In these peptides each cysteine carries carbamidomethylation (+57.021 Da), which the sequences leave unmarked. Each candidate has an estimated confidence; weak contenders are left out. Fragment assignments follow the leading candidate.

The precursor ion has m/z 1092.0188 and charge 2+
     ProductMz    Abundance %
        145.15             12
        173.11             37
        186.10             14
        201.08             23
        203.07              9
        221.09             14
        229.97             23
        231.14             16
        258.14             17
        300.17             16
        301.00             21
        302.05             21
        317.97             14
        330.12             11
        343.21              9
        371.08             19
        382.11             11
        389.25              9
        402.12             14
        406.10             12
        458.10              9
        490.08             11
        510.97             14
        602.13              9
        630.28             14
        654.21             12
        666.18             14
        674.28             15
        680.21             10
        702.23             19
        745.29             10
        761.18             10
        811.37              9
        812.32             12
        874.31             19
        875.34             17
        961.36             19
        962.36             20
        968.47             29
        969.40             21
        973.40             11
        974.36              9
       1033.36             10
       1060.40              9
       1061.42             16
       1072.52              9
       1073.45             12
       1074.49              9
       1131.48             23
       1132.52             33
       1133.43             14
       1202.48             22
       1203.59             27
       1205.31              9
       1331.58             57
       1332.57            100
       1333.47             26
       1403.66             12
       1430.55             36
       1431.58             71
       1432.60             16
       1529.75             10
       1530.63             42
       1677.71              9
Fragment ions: [(221.09, "y2"), (406.10, "y4"), (654.21, "y6"), (201.08, "b2"), (258.14, "b3"), (371.08, "b4"), (458.10, "b5"), (702.23, "b7"), (968.47, "b9"), (1131.48, "b10"), (1202.48, "b11"), (1331.58, "b12"), (1430.55, "b13"), (1529.75, "b14"), (203.07, "y2-18"), (317.97, "y3-17"), (490.08, "y5-17"), (173.11, "a2"), (229.97, "a3"), (343.21, "a4"), (674.28, "a7"), (811.37, "a8"), (969.40, "b9 iso1")]
What it could be:
  SLGISPFHEYAEVVFTANDS	near certain, 99%
Mods: none | Calculated monoisotopic mass: 2182.0219 Da | Precursor mass error: +0.5 ppm | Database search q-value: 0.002 | Precursor neutral mass: 2182.023 Da | Order taken from the database: S1-L2, P6-F7, H8-E9, F15-T16, A17-N18, D19-S20

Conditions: The enzyme used for digestion was trypsin. These are HCD spectra. Fragments were measured at unit resolution, so match them within 0.5 m/z.